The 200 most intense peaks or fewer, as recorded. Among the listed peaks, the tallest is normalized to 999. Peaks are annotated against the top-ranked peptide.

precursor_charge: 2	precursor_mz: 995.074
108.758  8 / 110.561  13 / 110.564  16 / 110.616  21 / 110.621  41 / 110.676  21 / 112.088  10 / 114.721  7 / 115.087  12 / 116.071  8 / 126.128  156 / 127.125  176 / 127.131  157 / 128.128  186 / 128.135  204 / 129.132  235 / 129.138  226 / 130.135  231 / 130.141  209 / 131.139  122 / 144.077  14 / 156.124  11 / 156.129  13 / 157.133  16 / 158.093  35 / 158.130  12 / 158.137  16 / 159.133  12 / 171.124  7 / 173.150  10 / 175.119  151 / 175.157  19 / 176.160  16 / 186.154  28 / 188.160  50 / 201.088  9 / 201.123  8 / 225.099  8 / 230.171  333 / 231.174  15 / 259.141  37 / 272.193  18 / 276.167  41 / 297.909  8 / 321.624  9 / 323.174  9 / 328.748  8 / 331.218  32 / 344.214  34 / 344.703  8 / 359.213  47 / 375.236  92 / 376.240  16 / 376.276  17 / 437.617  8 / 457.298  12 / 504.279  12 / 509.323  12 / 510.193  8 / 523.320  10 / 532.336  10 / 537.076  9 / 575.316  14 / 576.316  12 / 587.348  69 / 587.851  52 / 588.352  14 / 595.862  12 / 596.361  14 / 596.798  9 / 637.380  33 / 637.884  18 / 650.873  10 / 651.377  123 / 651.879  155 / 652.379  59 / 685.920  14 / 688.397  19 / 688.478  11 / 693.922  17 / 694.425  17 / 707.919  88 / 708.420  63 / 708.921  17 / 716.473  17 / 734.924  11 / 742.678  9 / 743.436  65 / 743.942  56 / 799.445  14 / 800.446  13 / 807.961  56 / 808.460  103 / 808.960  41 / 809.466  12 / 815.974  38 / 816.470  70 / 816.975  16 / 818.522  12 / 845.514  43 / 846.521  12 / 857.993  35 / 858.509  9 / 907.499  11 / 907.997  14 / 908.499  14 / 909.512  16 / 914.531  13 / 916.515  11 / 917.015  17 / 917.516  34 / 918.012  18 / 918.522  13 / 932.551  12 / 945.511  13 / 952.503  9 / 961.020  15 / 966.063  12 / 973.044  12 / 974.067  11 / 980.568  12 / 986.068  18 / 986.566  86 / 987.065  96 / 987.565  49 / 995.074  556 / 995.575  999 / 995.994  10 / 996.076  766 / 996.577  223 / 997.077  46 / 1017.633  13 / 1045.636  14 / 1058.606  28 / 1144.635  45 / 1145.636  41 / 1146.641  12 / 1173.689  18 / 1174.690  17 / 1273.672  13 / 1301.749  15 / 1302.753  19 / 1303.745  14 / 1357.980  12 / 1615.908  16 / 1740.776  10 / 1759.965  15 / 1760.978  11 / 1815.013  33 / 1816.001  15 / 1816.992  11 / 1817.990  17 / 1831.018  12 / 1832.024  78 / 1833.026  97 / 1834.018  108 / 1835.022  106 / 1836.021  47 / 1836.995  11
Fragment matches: {"112.088": "Imm-R-NH3", "126.128": "reporter", "127.125": "reporter", "127.131": "reporter", "128.128": "reporter", "128.135": "reporter", "129.132": "reporter", "129.138": "reporter", "130.135": "reporter", "130.141": "reporter", "131.139": "reporter", "158.093": "y1-NH3", "175.119": "y1", "201.088": "internal AE", "201.123": "internal SL", "230.171": "whole tag", "231.174": "whole tag M+1", "259.141": "y2-NH3", "276.167": "y2", "331.218": "a1", "344.703": "y6++", "359.213": "b1", "375.236": "y3", "376.240": "y3 M+1", "504.279": "y4", "575.316": "y5", "587.348": "b6++", "587.851": "b6++ M+1", "588.352": "b6++ M+2", "651.377": "b7++", "651.879": "b7++ M+1", "652.379": "b7++ M+2", "688.397": "y6", "688.478": "a2", "707.919": "b8++", "708.420": "b8++ M+1", "708.921": "b8++ M+2", "716.473": "b2", "734.924": "b9-NH3++", "743.436": "b9++", "743.942": "b9++ M+1", "807.961": "b10++", "808.460": "b10++ M+1", "808.960": "b10++ M+2", "809.466": "b10++ M+3", "815.974": "y12++", "816.470": "y12++ M+1", "816.975": "y12++ M+2", "845.514": "b3", "846.521": "b3 M+1", "914.531": "b4-H2O", "932.551": "b4", "986.068": "precursor-H2O++", "986.566": "precursor-NH3++", "987.065": "precursor-NH3++ M+1", "987.565": "precursor-NH3++ M+2", "995.074": "precursor++", "995.575": "precursor++ M+1", "996.076": "precursor++ M+2", "996.577": "precursor++ M+3", "1017.633": "a5", "1045.636": "b5", "1144.635": "y10", "1145.636": "y10 M+1", "1146.641": "y10 M+2", "1173.689": "b6", "1174.690": "b6 M+1", "1273.672": "y11", "1301.749": "b7", "1302.753": "b7 M+1"}
Rank 1: (tmt)-EK(tmt)ESLQQLAEVTR, almost certain
Formula: C80[13C]8H151N21[15N]2O28; Calculated monoisotopic mass: 1988.1308 Da; Backbone bonds with an ion: 12 of 12; Protein match: Glucosidase 2 subunit beta (Prkcsh, O08795); Taxon: Mus musculus

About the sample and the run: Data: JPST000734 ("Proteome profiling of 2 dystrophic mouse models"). The sample was obtained from Mus musculus. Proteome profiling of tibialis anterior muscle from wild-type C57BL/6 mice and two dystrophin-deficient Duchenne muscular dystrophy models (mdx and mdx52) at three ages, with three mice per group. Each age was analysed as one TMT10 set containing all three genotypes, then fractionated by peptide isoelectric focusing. Sample details: strain: C57BL/6 background; material: tibialis anterior muscle; health: mixed: healthy and Duchenne muscular dystrophy models; time: 16 weeks of age; multiplexed genotypes: wild type, mdx, mdx52 (3 mice each); fraction: IEF fraction 64. The protease here was trypsin. MS instrument: Q Exactive | fragmentation: HCD.